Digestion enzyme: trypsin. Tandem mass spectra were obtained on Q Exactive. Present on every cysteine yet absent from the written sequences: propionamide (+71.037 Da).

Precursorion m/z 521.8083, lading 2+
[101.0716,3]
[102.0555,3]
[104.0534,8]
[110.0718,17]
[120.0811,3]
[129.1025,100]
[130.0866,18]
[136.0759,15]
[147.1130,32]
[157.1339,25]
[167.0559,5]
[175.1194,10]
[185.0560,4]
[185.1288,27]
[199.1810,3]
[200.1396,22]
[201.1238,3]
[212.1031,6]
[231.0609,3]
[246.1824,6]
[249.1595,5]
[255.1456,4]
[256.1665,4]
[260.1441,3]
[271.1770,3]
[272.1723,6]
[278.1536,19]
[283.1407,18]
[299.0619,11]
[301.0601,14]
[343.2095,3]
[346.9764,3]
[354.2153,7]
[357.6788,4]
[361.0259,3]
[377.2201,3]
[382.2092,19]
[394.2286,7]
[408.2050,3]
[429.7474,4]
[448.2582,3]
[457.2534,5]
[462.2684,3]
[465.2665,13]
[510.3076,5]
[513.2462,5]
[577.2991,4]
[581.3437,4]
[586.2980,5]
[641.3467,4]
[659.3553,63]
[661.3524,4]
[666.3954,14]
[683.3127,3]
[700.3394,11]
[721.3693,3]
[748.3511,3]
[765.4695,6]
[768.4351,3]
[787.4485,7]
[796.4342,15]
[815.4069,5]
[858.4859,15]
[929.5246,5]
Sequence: LAAKPNAVMK
ID confidence: near certain
Modified residues: none | Molecular formula: C46H83N13O12S | Share of listed intensity explained: 68% | Neutral mass: 1041.602 Da | Order taken from the database: P5-N6
Assigned peaks:
| m/z | ion |
|---|---|
| 104.0534 | Imm-M |
| 129.1025 | y1-H2O |
| 130.0866 | y1-NH3 |
| 147.1130 | y1 |
| 157.1339 | a2 |
| 185.1288 | b2 |
| 200.1396 | int AK |
| 212.1031 | int PN |
| 256.1665 | b3 |
| 260.1441 | y2-H2O |
| 271.1770 | int AAK |
| 278.1536 | y2 |
| 283.1407 | int PNA |
| 377.2201 | y3 |
| 382.2092 | int PNAV |
| 394.2286 | y7 2+ |
| 429.7474 | y8 2+ |
| 448.2582 | y4 |
| 465.2665 | y9 2+ |
| 513.2462 | int PNAVM |
| 659.3553 | y6 |
| 666.3954 | b7 |
| 765.4695 | b8 |
| 787.4485 | y7 |
| 858.4859 | y8 |
| 929.5246 | y9 |
Likely co-fragmented peptide: DDLNENAPR [z=2] - y1 175.1194, b2 231.0609, y2 272.1723, y3 343.2095, y4 457.2534, y5 586.2980, y6 700.3394